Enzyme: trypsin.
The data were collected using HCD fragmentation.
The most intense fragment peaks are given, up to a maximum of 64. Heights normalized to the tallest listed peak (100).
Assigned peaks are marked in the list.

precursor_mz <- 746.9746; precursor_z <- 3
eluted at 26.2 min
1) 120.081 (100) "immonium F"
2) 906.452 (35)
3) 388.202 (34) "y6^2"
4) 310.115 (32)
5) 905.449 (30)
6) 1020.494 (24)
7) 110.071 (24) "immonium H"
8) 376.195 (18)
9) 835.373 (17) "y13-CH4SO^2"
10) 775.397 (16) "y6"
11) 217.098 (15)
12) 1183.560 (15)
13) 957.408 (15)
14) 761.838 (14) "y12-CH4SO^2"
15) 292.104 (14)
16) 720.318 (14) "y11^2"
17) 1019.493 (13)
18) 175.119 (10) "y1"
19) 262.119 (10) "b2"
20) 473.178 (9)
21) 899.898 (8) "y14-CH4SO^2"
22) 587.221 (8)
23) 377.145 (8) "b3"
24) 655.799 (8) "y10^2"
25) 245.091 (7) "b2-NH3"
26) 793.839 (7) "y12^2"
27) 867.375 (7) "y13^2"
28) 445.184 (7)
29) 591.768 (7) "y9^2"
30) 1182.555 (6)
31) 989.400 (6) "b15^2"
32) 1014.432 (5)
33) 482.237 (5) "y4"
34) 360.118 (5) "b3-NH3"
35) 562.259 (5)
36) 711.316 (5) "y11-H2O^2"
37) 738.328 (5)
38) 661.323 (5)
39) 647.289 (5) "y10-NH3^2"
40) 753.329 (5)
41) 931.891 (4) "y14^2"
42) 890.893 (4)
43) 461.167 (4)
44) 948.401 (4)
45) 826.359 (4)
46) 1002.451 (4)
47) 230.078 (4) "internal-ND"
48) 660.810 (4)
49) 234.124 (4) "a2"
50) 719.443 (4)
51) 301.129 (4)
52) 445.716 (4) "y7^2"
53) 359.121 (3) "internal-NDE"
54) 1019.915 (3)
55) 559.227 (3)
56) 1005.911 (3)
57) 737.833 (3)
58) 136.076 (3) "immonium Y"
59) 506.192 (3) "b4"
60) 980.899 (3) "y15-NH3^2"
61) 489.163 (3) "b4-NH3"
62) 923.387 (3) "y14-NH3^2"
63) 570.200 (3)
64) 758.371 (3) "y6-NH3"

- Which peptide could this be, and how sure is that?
  - FNDEFM[Oxidation]EQYEDHRGYSR (99%)
Likely also present: GDHYNPFVADGGSR, charge 2, m/z 746.33; its peaks: b3 310.115, y4 376.195, b4 473.178, y6 562.259, b5 587.221, y7 661.323, y9 905.449, y10 1019.493, y11 1182.555